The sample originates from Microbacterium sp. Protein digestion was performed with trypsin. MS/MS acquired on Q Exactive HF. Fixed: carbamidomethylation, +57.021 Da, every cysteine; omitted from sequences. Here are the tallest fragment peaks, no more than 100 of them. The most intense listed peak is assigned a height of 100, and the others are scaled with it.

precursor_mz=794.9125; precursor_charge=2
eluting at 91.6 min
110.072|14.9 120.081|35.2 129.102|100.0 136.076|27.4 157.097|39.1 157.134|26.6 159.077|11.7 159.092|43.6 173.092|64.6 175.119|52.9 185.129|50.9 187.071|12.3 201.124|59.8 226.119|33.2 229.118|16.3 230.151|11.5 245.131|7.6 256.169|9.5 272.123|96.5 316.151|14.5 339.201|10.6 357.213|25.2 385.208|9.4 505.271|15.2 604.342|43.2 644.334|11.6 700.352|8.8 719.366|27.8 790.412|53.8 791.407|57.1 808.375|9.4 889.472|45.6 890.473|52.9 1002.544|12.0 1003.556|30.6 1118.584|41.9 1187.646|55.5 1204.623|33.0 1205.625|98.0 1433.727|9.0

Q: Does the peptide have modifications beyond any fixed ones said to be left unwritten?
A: None to report.

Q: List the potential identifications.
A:
- GVDISDLVADVGTTAR (high, 99%)

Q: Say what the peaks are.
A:
129.10: a2
157.10: b2
175.12: y1
272.12: b3
316.15: internal DIS
357.21: a4
385.21: b4
505.27: y5
604.34: y6
700.35: b7
719.37: y7
790.41: y8
889.47: y9
1002.54: y10
1204.62: y12

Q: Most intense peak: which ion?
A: That's a2 at m/z 129.102, in other words the first 2 residues (GV), charge 1+, minus CO.

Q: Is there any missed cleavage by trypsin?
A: No, none.

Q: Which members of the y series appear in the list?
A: y1, y5, y6, y7, y8, y9, y10 and y12.